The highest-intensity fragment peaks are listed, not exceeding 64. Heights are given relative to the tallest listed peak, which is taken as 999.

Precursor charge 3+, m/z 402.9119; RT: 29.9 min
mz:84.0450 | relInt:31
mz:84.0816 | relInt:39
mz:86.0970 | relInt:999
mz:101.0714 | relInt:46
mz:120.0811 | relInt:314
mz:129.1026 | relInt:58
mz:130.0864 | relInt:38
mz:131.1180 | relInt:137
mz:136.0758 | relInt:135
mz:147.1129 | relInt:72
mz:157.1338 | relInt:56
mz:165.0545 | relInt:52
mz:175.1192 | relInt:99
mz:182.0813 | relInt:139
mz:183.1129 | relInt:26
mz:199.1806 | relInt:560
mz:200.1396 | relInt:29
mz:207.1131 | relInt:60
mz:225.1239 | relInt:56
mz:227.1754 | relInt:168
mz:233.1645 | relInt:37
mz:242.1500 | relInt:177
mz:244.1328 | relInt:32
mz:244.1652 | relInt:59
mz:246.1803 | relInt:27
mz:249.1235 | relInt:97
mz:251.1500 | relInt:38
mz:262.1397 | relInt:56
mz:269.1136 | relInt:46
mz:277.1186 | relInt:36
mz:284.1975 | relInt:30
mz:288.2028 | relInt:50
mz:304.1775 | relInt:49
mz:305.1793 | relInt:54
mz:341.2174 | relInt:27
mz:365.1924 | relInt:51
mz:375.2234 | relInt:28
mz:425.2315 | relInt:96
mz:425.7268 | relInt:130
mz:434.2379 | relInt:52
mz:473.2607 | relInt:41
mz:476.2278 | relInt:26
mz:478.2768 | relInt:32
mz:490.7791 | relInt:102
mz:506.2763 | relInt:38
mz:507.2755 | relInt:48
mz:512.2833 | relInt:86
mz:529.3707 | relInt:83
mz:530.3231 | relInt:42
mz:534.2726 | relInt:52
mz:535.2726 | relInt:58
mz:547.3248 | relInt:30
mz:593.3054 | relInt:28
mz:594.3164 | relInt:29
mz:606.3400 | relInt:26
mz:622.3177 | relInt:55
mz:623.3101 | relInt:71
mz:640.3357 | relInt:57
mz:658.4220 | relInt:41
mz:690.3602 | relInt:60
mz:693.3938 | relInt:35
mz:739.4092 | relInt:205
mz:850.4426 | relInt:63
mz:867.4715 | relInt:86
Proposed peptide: LLLQVQHIS(fo)K
Confidence: 0.90
Matched intensity: 60% | Bonds covered: 9 of 9 | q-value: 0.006 | Protein: ADP/ATP translocase (PSYICH_LOCUS1589, A0A9P0G7R3) | Precursor neutral mass: 1205.714 Da | Stretches of unproven order: none
Fragment ions: 86.0970 -> imm. L/I; 199.1806 -> a2; 739.4092 -> y6; 242.1500 -> int. LQ; 227.1754 -> b2; 425.7268 -> y7-17(2+); 490.7791 -> y8(2+); 425.2315 -> y7-18(2+); 867.4715 -> y7; 512.2833 -> y4; 147.1129 -> y1; 623.3101 -> y5-17; 850.4426 -> y7-17; 129.1026 -> y1-18; 640.3357 -> y5; 262.1397 -> y2; 434.2379 -> y7(2+); 365.1924 -> int. VQH; 101.0714 -> imm. Q; 84.0816 -> imm. K-17; 130.0864 -> y1-17; 251.1500 -> int. HI; 478.2768 -> int. VQHI; 84.0450 -> imm. Q-17; 547.3248 -> y9(2+); 375.2234 -> y3; 341.2174 -> int. LQV

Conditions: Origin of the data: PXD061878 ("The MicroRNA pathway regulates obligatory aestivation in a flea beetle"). Material from Psylliodes chrysocephalus was analysed. The peptides come from proteins digested with trypsin. Acquisition details: instrument Q Exactive, fragmentation HCD.